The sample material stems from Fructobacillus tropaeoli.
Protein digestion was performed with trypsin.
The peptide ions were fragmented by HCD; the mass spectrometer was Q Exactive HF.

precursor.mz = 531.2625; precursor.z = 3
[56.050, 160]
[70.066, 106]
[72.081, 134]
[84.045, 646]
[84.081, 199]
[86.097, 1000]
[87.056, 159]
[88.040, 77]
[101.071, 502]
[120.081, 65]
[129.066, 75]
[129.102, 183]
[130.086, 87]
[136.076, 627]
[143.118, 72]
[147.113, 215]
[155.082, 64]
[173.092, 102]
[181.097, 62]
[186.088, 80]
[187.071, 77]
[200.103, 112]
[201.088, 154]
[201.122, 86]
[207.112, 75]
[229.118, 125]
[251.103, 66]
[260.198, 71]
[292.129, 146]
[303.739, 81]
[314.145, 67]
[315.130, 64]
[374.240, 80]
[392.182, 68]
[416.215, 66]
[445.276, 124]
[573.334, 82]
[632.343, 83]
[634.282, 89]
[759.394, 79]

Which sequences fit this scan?
IDYQNAQADQANLK 99%

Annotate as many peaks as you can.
{"86.097": "imm L/I", "84.045": "imm Q-NH3", "136.076": "imm Y", "101.071": "imm Q", "147.113": "y1", "84.081": "imm K-NH3", "129.102": "y1-H2O", "87.056": "imm N", "292.129": "internal YQ", "229.118": "b2", "445.276": "y4", "200.103": "internal AQ", "634.282": "b5", "130.086": "y1-NH3", "201.122": "a2", "573.334": "y5", "186.088": "internal NA", "374.240": "y3", "759.394": "y7", "88.040": "imm D", "187.071": "internal AD", "260.198": "y2", "392.182": "b3", "314.145": "internal QNA", "315.130": "internal QAD"}

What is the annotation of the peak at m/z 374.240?
Peak at m/z 374.240, assigned y3: the last 3 residues (NLK), charge 1+.

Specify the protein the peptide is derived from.
ABC transporter substrate-binding protein (FTRO_0070270, A0A3F3H2K3), residues 72 to 85.

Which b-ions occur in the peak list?
b2, b3 and b5.